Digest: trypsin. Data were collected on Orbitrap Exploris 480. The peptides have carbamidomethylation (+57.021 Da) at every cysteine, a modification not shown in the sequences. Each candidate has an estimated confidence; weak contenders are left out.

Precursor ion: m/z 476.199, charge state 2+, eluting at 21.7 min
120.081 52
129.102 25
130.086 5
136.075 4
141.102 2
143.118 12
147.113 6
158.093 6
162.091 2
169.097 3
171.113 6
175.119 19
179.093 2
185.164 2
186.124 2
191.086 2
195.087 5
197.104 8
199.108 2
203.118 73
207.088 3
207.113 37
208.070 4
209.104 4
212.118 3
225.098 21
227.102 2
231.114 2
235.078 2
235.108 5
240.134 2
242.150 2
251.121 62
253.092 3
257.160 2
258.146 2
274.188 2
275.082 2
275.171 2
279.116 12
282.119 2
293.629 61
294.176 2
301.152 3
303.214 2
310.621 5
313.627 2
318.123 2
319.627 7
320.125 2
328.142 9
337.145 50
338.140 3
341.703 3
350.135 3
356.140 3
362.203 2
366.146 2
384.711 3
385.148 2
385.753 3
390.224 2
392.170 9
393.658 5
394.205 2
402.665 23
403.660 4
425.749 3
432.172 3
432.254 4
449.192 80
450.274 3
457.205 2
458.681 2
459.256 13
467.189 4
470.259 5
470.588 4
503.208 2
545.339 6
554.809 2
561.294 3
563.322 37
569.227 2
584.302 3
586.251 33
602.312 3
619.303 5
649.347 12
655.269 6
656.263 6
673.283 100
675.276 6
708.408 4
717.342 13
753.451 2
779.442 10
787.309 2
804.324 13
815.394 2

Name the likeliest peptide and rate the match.
FMSHGGCR
How sure: firm

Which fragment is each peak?
673.283 [y6] | 449.192 [y4] | 251.121 [a2] | 293.629 [y5++] | 120.081 [imm. F] | 337.145 [y6++] | 586.251 [y5] | 402.665 [y7++] | 225.098 [y4++] | 175.119 [y1] | 804.324 [y7] | 279.116 [b2] | 328.142 [y6-H2O++] | 392.170 [y3] | 656.263 [y6-NH3] | 655.269 [y6-H2O] | 158.093 [y1-NH3] | 195.087 [int. HG] | 393.658 [y7-H2O++] | 467.189 [parent-H2O++] | 356.140 [int. MSH] | 569.227 [y5-NH3] | 318.123 [y2-NH3] | 366.146 [b3] | 282.119 [int. SHG] | 503.208 [b4] | 275.082 [int. GGC]

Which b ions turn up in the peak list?
b2, b3 and b4.

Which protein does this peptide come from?
Complement component c3b, tandem duplicate 1 (LOC127354096, A0A8C4GSL5), residues 1701 to 1708.